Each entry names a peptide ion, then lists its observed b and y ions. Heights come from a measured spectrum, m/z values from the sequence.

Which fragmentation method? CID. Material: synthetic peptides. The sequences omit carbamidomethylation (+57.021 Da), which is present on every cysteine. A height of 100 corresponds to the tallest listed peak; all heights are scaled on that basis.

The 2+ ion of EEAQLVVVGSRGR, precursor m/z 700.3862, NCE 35
"232.140","6" [y2] "259.092","3" [b2] "330.130","5" [b3] "388.242","2" [y3] "458.188","10" [b4] "475.274","11" [y4] "532.295","26" [y5] "535.825","9" [y10(2+)] "584.820","1" [b11(2+)] "613.330","4" [b12(2+)]
"631.363","24" [y6] "635.865","100" [y12(2+)] "670.341","28" [b6] "730.432","35" [y7] "769.409","20" [b7] "829.500","24" [y8] "868.477","3" [b8] "925.499","32" [b9] "942.584","11" [y9] "1012.531","1" [b10]
"1070.643","2" [y10] "1141.680","2" [y11] "1168.632","8" [b11] "1225.654","11" [b12] "1270.723","1" [y12]

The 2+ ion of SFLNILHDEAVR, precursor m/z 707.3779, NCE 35
"235.108","6" [b2] "274.187","1" [y2] "345.224","6" [y3] "348.192","5" [b3] "363.680","2" [y6(2+)] "413.235","1" [b7(2+)] "420.222","3" [y7(2+)] "462.235","10" [b4] "474.267","20" [y4] "476.764","3" [y8(2+)]
"533.786","16" [y9(2+)] "535.269","1" [b9(2+)] "575.319","16" [b5] "589.294","28" [y5] "590.328","35" [y10(2+)] "620.322","1" [b11(2+)] "663.862","6" [y11(2+)] "688.403","10" [b6] "726.353","78" [y6] "825.462","13" [b7]
"839.437","100" [y7] "940.489","12" [b8] "952.521","23" [y8] "1066.564","23" [y9] "1069.531","7" [b9] "1140.568","4" [b10] "1179.648","4" [y10] "1239.637","9" [b11]

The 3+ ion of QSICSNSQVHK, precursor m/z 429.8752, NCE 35
"142.589","1" [y2(2+)] "147.113","4" [y1] "192.124","1" [y3(2+)] "216.098","2" [b2] "256.153","1" [y4(2+)] "284.172","6" [y2] "299.669","3" [y5(2+)] "329.182","6" [b3] "356.690","7" [y6(2+)] "383.240","3" [y3]
"400.206","100" [y7(2+)] "480.222","69" [y8(2+)] "489.213","1" [b4] "511.299","3" [y4] "536.764","14" [y9(2+)] "571.256","6" [b10(2+)] "580.280","7" [y10(2+)] "598.331","4" [y5] "690.288","1" [b6] "712.374","1" [y6]
"799.406","1" [y7] "905.378","1" [b8] "1004.447","1" [b9]

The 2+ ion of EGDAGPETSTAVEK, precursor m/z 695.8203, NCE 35
"187.071","1" [b2] "276.155","11" [y2] "302.098","6" [b3] "368.198","1" [y7(2+)] "373.135","6" [b4] "375.224","10" [y3] "430.157","13" [b5] "446.261","10" [y4] "481.245","1" [y9(2+)] "527.210","1" [b6]
"547.309","12" [y5] "602.788","3" [y12(2+)] "631.299","2" [y13(2+)] "634.341","38" [y6] "656.252","5" [b7] "735.388","41" [y7] "757.300","4" [b8] "844.332","2" [b9] "864.431","7" [y8] "945.380","2" [b10]
"961.484","100" [y9] "1016.417","3" [b11] "1018.505","80" [y10] "1089.542","16" [y11] "1115.485","8" [b12] "1204.569","1" [y12] "1244.528","4" [b13] "1261.591","1" [y13]

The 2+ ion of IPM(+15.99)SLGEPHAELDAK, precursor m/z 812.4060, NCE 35
"333.177","4" [y3] "358.180","2" [b3] "392.203","1" [y7(2+)] "445.212","6" [b4] "446.261","7" [y4] "489.739","1" [b9(2+)] "505.251","1" [y9(2+)] "525.258","1" [b10(2+)] "558.296","8" [b5] "575.304","6" [y5]
"589.779","2" [b11(2+)] "590.304","3" [y11(2+)] "615.317","4" [b6] "633.820","2" [y12(2+)] "646.321","9" [b12(2+)] "646.341","9" [y6] "703.835","11" [b13(2+)] "707.338","27" [y13(2+)] "739.353","11" [b14(2+)] "744.360","20" [b7]
"755.864","100" [y14(2+)] "783.400","4" [y7] "841.412","1" [b8] "880.452","70" [y8] "978.471","5" [b9] "1009.495","8" [y9] "1049.508","8" [b10] "1066.516","61" [y10] "1178.551","9" [b11] "1179.600","12" [y11]
"1266.632","19" [y12] "1291.635","5" [b12] "1406.662","17" [b13] "1413.668","9" [y13] "1477.699","7" [b14] "1510.721","1" [y14]

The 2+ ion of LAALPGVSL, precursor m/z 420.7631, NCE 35
"132.102","4" [y1] "185.128","2" [b2] "219.134","23" [y2] "256.166","5" [b3] "318.202","1" [y3] "369.250","58" [b4] "375.224","3" [y4] "466.302","2" [b5] "472.277","100" [y5] "523.324","1" [b6]
"585.361","1" [y6] "622.392","36" [b7] "656.398","2" [y7] "709.424","13" [b8] "727.435","1" [y8]

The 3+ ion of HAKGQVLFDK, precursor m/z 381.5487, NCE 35
"147.113","19" [y1] "169.103","2" [b3(2+)] "205.108","1" [y3(2+)] "209.103","6" [b2] "262.140","6" [y2] "311.177","10" [b6(2+)] "311.184","10" [y5(2+)] "337.198","4" [b3] "367.719","18" [b7(2+)] "375.213","96" [y6(2+)]
"394.220","2" [b4] "409.208","19" [y3] "441.253","11" [b8(2+)] "467.771","2" [y8(2+)] "498.767","100" [b9(2+)] "503.290","28" [y9(2+)] "522.278","42" [b5] "522.292","42" [y4] "621.347","15" [b6] "621.361","15" [y5]
"734.431","4" [b7] "749.419","1" [y6] "806.441","3" [y7]

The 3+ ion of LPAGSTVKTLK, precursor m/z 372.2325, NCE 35
"147.113","1" [y1] "181.126","1" [y3(2+)] "211.144","3" [b2] "245.173","1" [y4(2+)] "260.197","1" [y2] "282.181","1" [b3] "339.203","1" [b4] "345.231","1" [y6(2+)] "361.245","1" [y3] "388.747","1" [y7(2+)]
"417.258","3" [y8(2+)] "426.235","1" [b5] "428.250","1" [b9(2+)] "452.777","42" [y9(2+)] "484.792","1" [b10(2+)] "489.340","1" [y4] "501.303","100" [y10(2+)] "527.282","1" [b6] "588.408","1" [y5] "626.351","1" [b7]
"689.456","1" [y6] "754.446","1" [b8] "776.488","1" [y7] "833.509","1" [y8] "855.493","1" [b9] "904.546","1" [y9]

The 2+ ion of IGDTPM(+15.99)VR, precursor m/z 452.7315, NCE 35
"171.113","15" [b2] "175.119","3" [y1] "259.641","4" [y4(2+)] "274.187","5" [y2] "286.140","19" [b3] "310.165","2" [y5(2+)] "367.679","2" [y6(2+)] "387.187","53" [b4] "396.189","1" [y7(2+)] "421.223","8" [y3]
"484.240","1" [b5] "518.276","100" [y4] "619.323","29" [y5] "631.276","1" [b6] "730.344","3" [b7] "734.350","47" [y6] "791.372","50" [y7]